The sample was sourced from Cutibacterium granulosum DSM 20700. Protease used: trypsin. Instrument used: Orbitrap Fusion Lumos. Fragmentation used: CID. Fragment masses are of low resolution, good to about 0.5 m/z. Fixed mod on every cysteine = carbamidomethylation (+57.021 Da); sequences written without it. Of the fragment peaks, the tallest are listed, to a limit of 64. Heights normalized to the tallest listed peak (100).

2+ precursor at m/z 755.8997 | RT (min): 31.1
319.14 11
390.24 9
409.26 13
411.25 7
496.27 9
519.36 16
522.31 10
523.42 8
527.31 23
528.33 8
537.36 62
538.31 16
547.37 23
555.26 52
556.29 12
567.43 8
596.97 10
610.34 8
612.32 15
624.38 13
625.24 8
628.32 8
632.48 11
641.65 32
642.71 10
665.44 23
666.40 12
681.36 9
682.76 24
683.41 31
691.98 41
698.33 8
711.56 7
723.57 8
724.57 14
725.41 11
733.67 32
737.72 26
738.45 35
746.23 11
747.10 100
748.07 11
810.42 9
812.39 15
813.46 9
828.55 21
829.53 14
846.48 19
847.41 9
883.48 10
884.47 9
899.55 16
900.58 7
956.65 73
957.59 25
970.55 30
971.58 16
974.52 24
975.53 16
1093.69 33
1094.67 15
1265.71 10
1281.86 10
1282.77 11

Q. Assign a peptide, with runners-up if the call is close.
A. FGNVHGAYKPGHVK - firm

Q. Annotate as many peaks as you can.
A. 319.14 (b3+); 390.24 (a4+); 519.36 (y5-H2O+); 527.31 (a5+); 537.36 (y5+); 547.37 (y10++); 555.26 (b5+); 556.29 (b5+ iso1); 596.97 (y11++); 612.32 (b6+); 665.44 (y6+); 683.41 (b7+); 747.10 (parent-H2O++); 828.55 (y7+); 829.53 (y7+ iso1); 846.48 (b8+); 847.41 (b8+ iso1); 899.55 (y8+); 900.58 (y8+ iso1); 956.65 (y9+); 957.59 (y9+ iso1); 974.52 (b9+); 975.53 (b9+ iso1); 1093.69 (y10+); 1094.67 (y10+ iso1); 1265.71 (b12+)